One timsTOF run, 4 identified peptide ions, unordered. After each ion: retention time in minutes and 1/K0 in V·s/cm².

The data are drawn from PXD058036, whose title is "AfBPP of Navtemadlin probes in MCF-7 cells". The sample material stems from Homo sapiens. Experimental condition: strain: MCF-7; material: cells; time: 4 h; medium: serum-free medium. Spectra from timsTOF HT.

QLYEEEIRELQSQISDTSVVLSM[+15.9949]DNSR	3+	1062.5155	19.3	1.024
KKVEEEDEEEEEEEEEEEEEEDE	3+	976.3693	5.6	0.919
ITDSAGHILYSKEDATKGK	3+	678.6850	5.9	0.896
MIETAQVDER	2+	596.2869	6.0	0.876